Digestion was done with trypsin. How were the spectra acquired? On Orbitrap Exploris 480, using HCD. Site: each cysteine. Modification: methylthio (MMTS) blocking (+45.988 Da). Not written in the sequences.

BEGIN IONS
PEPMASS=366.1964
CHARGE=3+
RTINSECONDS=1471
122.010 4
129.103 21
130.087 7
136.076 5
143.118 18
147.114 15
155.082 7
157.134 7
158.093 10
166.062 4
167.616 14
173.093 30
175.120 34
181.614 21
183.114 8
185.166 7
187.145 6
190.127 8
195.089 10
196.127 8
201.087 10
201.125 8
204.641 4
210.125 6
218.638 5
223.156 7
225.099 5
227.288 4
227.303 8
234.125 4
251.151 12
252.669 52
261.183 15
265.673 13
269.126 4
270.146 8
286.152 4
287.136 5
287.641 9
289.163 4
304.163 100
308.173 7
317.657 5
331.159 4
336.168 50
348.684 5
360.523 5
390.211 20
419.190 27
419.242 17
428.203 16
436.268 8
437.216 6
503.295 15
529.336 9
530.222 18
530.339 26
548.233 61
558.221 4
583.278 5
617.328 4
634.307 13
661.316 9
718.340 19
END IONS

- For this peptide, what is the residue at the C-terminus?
  Arginine, symbol R.

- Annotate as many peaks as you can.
  175.12: y1, 304.16: y2, 419.19: y3, 548.23: y4, 661.32: y5, 331.16: y5(2+), 718.34: y6, 428.20: y7(2+), 190.13: b3(2+), 436.27: b4, 218.64: b4(2+), 158.09: y1-17, 286.15: y2-18, 287.14: y2-17, 530.22: y4-18, 181.61: b3-17(2+), 419.24: b4-17, 210.13: b4-17(2+), 360.52: precursor-17(3+), 195.09: internal HG, 223.16: internal LH-28, 251.15: internal LH, 308.17: internal LHG, 437.22: internal HGIE

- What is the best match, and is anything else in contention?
  KLHGIEDER - confident

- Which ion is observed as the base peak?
  The identity of the m/z 304.163 peak is y2: the last 2 residues (ER), charge 1+.

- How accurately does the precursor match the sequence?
  Calc. m/z 366.1964, error +0.1 ppm.

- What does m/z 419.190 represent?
  At m/z 419.190 the ion is y3, which denotes the last 3 residues (DER), charge 1+.